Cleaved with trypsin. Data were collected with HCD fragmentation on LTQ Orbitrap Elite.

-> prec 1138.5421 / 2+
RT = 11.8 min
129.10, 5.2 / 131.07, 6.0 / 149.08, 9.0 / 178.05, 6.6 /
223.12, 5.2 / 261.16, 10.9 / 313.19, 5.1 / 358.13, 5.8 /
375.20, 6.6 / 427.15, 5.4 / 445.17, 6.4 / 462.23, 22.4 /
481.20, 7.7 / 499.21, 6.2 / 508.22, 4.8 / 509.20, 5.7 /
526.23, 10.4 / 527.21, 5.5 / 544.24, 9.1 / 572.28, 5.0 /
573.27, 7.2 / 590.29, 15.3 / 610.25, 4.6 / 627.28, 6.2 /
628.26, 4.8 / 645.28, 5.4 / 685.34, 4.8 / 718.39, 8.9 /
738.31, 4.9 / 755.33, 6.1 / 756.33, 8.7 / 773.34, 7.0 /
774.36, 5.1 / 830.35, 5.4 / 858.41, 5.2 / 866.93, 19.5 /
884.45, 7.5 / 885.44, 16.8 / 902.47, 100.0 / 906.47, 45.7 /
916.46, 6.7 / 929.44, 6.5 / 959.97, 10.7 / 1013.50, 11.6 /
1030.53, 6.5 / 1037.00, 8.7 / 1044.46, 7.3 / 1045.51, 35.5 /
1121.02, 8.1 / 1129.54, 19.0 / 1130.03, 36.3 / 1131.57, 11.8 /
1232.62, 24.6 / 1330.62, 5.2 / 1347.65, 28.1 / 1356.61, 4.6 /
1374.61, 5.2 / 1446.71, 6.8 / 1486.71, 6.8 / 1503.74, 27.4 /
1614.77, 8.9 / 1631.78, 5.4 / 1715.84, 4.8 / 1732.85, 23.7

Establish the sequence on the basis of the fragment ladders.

The precursor at m/z 1138.5421 with charge 2+ has a neutral mass of 2275.070 Da.

Starting from water plus a proton (19.018), the y series reads from the C-terminus:
y2 261.16: +242.14 = possibly E + L/I, or K + N
y3 375.20: +114.04 = N
y4 462.23: +87.03 = S
y5 590.29: +128.06 = Q
y6 718.39: +128.10 = K
y8 902.47: +184.08 = possibly P + S
y9 1030.53: +128.06 = Q
y10 1131.57: +101.04 = T
y11 1232.62: +101.05 = T
y12 1347.65: +115.03 = D
y13 1446.71: +99.06 = V
y14 1503.74: +57.03 = G
y16 1732.85: +229.11 = possibly Q + T
The gap from the last y ion to the whole peptide (MH+) is 543.23, which corresponds to a gap that this step does not resolve

Here is the b series, read from the N-terminus and starting from a proton (1.007):
b? 358.13: +357.12 = a gap that this step does not resolve
b? 445.17: +87.04 = S
b? 544.24: +99.07 = V
b? 645.28: +101.04 = T
b? 773.34: +128.06 = Q
b? 830.35: +57.01 = G
b? 929.44: +99.09 = V
b? 1044.46: +115.02 = D
b? 1374.61: +330.15 = a gap that this step does not resolve

These steps get as far as {357.12}SVTQGVDTTQ{184.08}KQSN{242.14}, leaving the gaps open.

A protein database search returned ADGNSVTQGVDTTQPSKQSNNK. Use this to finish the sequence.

- ADGN: calculated 357.128, observed 357.12
- PS: calculated 184.085, observed 184.08
- NK: calculated 242.138, observed 242.14
Peptide mass: 2275.068 Da (calculated).

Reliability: 99%
Interpreted peaks: y1-H2O 129.10, y2 261.16, internal PSK 313.19, b4 358.13, y3 375.20, b5-H2O 427.15, b5 445.17, y4 462.23, b6-H2O 526.23, b6-NH3 527.21, b6 544.24, y5-H2O 572.28, y5-NH3 573.27, y5 590.29, b7-H2O 627.28, b7-NH3 628.26, b7 645.28, y6 718.39, b8-H2O 755.33, b8 773.34, b9 830.35, y16-NH3^2 858.41, y16^2 866.93, y8-H2O 884.45, y8-NH3 885.44, y8 902.47, y17^2 916.46, b10 929.44, y18^2 959.97, y9-NH3 1013.50, y9 1030.53, y20-NH3^2 1037.00, b11 1044.46, y20^2 1045.51, precursor-H2O^2 1129.54, precursor-NH3^2 1130.03, y10 1131.57, y11 1232.62, y12-NH3 1330.62, y12 1347.65, b14-H2O 1356.61, b14 1374.61, y13 1446.71, y14-NH3 1486.71, y14 1503.74, y15-NH3 1614.77, y15 1631.78, y16-NH3 1715.84, y16 1732.85